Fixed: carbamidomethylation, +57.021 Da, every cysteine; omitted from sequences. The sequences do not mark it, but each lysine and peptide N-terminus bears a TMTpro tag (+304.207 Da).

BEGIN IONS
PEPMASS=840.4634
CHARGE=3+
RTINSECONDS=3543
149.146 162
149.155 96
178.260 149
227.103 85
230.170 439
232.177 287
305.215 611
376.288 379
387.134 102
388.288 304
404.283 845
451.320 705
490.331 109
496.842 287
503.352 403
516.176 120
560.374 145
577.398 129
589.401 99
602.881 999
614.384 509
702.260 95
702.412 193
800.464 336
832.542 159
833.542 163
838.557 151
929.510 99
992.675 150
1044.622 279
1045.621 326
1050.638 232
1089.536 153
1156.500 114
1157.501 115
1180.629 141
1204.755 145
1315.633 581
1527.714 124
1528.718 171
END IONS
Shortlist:
#1 VVGKPDPECEWYK (secure, 99%)
Modified residues: only the fixed ones
Molecular formula: C97[13C]21H182N20[15N]6O31S
Theoretical neutral mass: 2518.3712 Da
Mass error: -1.1 ppm
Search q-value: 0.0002
From protein: Titin (Ttn, A2ASS6)
Neutral mass: 2518.368 Da
Order not fixed by the main ion series: P5-D6, P7-E8
Fragment assignments:
- y1, 451.320
- y2, 614.384
- y3, 800.464
- y4, 929.510
- y5, 1089.536
- y7, 1315.633
- y9, 1527.714
- b1, 404.283
- b2, 503.352
- b3, 560.374
- b4, 992.675
- b4^2, 496.842
- b6, 1204.755
- b6^2, 602.881
- a1, 376.288
- int PE, 227.103
- int PEC, 387.134
- int GK, 490.331
- int PECE, 516.176
- int VGK, 589.401
- int PECEW, 702.260
- int GKPD, 702.412
- intact tag, 305.215
- y9 iso1, 1528.718

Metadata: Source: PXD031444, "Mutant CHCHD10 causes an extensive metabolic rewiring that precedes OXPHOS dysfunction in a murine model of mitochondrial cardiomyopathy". The sample under study is from Mus musculus. The sample: material: heart. The proteins had been digested by trypsin. The spectra come from Orbitrap Fusion Lumos, and fragmentation was by HCD.